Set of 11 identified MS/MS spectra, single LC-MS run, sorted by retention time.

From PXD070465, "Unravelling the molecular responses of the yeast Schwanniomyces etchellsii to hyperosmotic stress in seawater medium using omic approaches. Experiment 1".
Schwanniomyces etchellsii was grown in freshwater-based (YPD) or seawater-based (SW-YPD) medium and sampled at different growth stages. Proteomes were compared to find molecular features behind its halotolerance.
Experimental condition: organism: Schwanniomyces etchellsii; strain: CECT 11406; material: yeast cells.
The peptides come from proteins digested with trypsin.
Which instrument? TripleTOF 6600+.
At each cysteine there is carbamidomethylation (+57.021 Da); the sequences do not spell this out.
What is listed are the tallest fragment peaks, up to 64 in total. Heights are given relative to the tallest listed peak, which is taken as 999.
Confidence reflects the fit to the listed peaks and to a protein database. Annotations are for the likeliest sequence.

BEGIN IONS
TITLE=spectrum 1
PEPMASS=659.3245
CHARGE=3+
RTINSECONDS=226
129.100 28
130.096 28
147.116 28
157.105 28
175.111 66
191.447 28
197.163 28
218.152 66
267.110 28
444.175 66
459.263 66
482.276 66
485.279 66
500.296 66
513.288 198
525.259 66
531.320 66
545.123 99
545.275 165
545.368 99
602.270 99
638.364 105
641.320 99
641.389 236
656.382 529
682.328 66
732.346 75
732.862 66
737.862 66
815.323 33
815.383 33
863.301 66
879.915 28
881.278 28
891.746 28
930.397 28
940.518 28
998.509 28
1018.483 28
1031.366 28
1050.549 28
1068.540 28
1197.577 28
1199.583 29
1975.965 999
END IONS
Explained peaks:
| m/z | ion |
|---|---|
| 147.116 | y1 |
| 218.152 | y2 |
| 1068.540 | y9 |
| 1197.577 | y10 |
| 732.346 | y12^2+ |
| 513.288 | b4 |
| 682.328 | b11^2+ |
| 815.383 | b13^2+ |
| 879.915 | b14^2+ |
| 1050.549 | y9-H2O |
| 1018.483 | b8-H2O |
| 737.862 | b12-H2O^2+ |
| 485.279 | a4 |
| 1975.965 | precursor |
Peptide: RLQDEHEQAQKEHEAK [0.90]

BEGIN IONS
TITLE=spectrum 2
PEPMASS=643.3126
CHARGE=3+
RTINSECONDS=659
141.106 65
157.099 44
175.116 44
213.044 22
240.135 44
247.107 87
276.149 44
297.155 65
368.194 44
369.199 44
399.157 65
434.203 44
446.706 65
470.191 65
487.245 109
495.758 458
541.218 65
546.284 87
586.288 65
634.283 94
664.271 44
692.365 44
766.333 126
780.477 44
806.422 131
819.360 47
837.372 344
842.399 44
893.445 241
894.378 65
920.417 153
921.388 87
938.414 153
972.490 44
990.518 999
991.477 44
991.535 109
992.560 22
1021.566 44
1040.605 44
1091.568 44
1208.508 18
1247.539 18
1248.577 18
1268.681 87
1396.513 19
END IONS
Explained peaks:
| m/z | ion |
|---|---|
| 806.422 | y7 |
| 893.445 | y8 |
| 990.518 | y9 |
| 495.758 | y9^2+ |
| 1091.568 | y10 |
| 546.284 | y10^2+ |
| 297.155 | b3 |
| 368.194 | b4 |
| 766.333 | b8 |
| 837.372 | b9 |
| 938.414 | b10 |
| 972.490 | y9-H2O |
| 487.245 | y9-NH3^2+ |
| 634.283 | b7-NH3 |
| 819.360 | b9-H2O |
| 920.417 | b10-H2O |
| 921.388 | b10-NH3 |
| 240.135 | APA internal |
| 470.191 | PADDA internal |
Peptide: APQAPADDATPSNTTTLEK [0.90]

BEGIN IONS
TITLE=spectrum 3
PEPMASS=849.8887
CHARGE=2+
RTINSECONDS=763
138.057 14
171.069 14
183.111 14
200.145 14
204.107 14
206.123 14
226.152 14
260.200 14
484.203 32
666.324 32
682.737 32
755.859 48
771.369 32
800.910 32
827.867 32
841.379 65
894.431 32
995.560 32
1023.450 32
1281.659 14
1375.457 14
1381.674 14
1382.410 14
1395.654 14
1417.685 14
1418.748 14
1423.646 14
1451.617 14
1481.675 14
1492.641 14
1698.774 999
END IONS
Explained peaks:
| m/z | ion |
|---|---|
| 666.324 | y5 |
| 894.431 | y7 |
| 1381.674 | y11 |
| 755.859 | y12^2+ |
| 1423.646 | b12 |
| 1395.654 | a12 |
| 841.379 | precursor-NH3^2+ |
Peptide: STETEKEDLNEFEK [0.90]

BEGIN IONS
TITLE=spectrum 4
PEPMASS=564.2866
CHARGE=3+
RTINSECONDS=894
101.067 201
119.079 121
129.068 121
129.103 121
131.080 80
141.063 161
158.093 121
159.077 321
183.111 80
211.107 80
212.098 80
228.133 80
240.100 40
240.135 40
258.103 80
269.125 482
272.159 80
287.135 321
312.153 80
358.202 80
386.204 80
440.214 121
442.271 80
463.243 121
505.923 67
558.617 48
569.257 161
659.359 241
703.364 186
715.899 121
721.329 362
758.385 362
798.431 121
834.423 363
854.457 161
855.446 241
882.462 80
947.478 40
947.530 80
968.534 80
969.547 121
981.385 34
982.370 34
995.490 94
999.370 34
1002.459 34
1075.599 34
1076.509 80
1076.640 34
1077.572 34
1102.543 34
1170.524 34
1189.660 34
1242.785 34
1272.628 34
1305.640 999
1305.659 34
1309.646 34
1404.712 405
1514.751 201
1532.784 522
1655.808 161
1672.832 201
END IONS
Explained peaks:
| m/z | ion |
|---|---|
| 463.243 | y3 |
| 721.329 | y5 |
| 834.423 | y6 |
| 1305.640 | y10 |
| 1404.712 | y11 |
| 1532.784 | y12 |
| 159.077 | b2 |
| 287.135 | b3 |
| 386.204 | b4 |
| 158.093 | y1-NH3 |
| 1514.751 | y12-H2O |
| 758.385 | y12-NH3^2+ |
| 141.063 | b2-H2O |
| 269.125 | b3-H2O |
| 131.080 | a2 |
| 558.617 | precursor-NH3^3+ |
| 228.133 | QV internal |
Peptide: GTQVTQELIEECKR [0.90]

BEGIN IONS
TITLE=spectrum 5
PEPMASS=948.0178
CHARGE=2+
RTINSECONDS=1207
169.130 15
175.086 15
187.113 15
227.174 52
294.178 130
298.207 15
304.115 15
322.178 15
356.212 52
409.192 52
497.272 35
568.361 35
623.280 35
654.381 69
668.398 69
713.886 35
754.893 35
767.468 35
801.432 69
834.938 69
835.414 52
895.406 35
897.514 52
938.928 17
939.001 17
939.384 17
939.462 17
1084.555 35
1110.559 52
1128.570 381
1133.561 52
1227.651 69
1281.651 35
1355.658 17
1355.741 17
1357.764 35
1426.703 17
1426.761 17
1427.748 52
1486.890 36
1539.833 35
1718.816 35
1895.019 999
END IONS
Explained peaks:
| m/z | ion |
|---|---|
| 294.178 | y2 |
| 1128.570 | y9 |
| 1227.651 | y10 |
| 1426.761 | y12 |
| 1539.833 | y13 |
| 834.938 | y14^2+ |
| 227.174 | b2 |
| 356.212 | b3 |
| 668.398 | b6 |
| 767.468 | b7 |
| 1357.764 | b12 |
| 801.432 | b14^2+ |
| 1110.559 | y9-H2O |
| 939.001 | precursor-H2O^2+ |
| 1895.019 | precursor |
Peptide: LLEIAQVPKEHVEDFK [0.90]

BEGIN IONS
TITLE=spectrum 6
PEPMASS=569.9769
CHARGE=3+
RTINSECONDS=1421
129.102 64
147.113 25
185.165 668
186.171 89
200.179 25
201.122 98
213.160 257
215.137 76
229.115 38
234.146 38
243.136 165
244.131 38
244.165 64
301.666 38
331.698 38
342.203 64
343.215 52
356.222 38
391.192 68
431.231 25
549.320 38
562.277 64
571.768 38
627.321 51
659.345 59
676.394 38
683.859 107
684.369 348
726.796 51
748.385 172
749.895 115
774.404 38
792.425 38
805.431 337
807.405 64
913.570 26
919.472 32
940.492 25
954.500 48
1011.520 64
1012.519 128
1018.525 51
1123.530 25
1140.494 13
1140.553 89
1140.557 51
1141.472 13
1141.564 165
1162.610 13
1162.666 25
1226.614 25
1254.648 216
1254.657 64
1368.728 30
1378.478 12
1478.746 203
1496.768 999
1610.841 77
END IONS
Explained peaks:
| m/z | ion |
|---|---|
| 147.113 | y1 |
| 234.146 | y2 |
| 676.394 | y6 |
| 954.500 | y8 |
| 1011.520 | y9 |
| 1140.553 | y10 |
| 627.321 | y11^2+ |
| 683.859 | y12^2+ |
| 748.385 | y13^2+ |
| 213.160 | b2 |
| 342.203 | b3 |
| 129.102 | y1-H2O |
| 431.231 | y4-H2O |
| 774.404 | y7-NH3 |
| 1123.530 | y10-NH3 |
| 562.277 | y10-NH3^2+ |
| 1478.746 | y13-NH3 |
| 185.165 | a2 |
Peptide: VLELLEGYDKVNTSK [0.99]

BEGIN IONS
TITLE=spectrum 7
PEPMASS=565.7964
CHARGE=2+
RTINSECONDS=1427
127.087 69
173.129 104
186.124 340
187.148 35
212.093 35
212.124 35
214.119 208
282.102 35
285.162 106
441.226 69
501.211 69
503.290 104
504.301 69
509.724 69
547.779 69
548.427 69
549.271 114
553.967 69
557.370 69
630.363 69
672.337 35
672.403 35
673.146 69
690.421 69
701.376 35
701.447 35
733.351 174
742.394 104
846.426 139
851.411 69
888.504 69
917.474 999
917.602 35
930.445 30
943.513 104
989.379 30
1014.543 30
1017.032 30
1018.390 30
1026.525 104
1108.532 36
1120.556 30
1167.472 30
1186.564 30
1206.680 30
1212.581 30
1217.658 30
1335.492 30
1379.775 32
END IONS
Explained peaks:
| m/z | ion |
|---|---|
| 503.290 | y4 |
| 733.351 | y6 |
| 846.426 | y7 |
| 917.474 | y8 |
| 214.119 | b2 |
| 186.124 | a2 |
Peptide: NVAIDDLGWK [0.90]

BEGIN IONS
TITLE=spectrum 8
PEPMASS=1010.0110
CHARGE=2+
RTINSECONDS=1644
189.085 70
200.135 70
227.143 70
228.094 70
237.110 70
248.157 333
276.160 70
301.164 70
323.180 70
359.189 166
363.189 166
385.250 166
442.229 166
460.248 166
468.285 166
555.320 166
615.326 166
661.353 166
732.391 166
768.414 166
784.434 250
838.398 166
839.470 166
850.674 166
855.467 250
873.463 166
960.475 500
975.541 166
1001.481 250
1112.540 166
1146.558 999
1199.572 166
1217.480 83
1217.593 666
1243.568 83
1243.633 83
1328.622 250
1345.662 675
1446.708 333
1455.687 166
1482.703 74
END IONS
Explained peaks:
| m/z | ion |
|---|---|
| 248.157 | y2 |
| 363.189 | y3 |
| 661.353 | y6 |
| 732.391 | y7 |
| 960.475 | y9 |
| 1146.558 | y10 |
| 1217.593 | y11 |
| 1345.662 | y12 |
| 1446.708 | y13 |
| 189.085 | b2 |
| 359.189 | b4 |
| 460.248 | b5 |
| 873.463 | b9 |
| 1199.572 | y11-H2O |
| 1328.622 | y12-NH3 |
| 228.094 | b3-H2O |
| 442.229 | b5-H2O |
| 555.320 | b6-H2O |
| 784.434 | b8-H2O |
| 855.467 | b9-H2O |
| 1455.687 | b14-NH3 |
| 1001.481 | precursor-NH3^2+ |
Peptide: STGLTLTQAWNNANALDTK [0.99]

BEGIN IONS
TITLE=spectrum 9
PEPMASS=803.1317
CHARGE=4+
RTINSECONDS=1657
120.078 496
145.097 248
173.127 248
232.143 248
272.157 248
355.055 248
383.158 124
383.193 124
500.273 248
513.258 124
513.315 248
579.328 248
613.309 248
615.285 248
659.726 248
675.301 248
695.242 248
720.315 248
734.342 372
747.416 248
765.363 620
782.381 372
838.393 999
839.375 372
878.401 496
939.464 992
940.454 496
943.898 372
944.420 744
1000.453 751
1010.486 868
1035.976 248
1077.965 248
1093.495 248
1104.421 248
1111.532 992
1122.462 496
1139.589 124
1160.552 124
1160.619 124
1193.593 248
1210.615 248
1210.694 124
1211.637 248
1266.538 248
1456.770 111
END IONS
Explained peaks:
| m/z | ion |
|---|---|
| 232.143 | y2 |
| 579.328 | y5 |
| 838.393 | y8 |
| 939.464 | y9 |
| 1010.486 | y10 |
| 1111.532 | y11 |
| 1210.615 | y12 |
| 1122.462 | b11 |
| 878.401 | b17^2+ |
| 943.898 | b18^2+ |
| 1000.453 | b19^2+ |
| 1193.593 | y12-NH3 |
| 120.078 | imm F |
Peptide: HGDSTYSSSTVKTGEAFMIVTATGDSTFVGR [0.90]

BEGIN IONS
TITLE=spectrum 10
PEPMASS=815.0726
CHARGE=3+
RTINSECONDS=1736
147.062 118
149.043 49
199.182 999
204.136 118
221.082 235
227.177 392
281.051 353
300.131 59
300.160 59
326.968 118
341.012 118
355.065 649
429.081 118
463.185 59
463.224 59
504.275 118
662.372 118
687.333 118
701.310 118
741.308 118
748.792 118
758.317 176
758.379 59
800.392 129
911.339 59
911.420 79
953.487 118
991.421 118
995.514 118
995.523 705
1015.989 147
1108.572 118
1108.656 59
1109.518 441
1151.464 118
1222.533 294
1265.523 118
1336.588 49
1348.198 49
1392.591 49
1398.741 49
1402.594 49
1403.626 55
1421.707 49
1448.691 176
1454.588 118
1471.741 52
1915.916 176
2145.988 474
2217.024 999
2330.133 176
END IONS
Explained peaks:
| m/z | ion |
|---|---|
| 204.136 | y2 |
| 995.523 | y9 |
| 662.372 | y12^2+ |
| 1915.916 | y17 |
| 1015.989 | y18^2+ |
| 2145.988 | y19 |
| 2217.024 | y20 |
| 2330.133 | y21 |
| 227.177 | b2 |
| 991.421 | b9 |
| 1448.691 | b13 |
| 199.182 | a2 |
Peptide: LIADDYANDESKIPVVEYFGGK [0.90]

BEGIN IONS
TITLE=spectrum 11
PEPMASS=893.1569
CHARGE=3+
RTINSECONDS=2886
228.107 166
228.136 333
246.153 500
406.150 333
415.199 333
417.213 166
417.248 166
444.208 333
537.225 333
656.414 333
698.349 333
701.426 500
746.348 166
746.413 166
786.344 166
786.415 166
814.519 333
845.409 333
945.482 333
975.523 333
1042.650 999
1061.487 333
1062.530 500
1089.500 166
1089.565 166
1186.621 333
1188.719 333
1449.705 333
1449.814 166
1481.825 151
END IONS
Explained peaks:
| m/z | ion |
|---|---|
| 701.426 | y6 |
| 814.519 | y7 |
| 1188.719 | y10 |
| 746.413 | b7 |
| 975.523 | b9 |
Peptide: LITSPSFTQSLDAQFNLITQLLAR [0.90]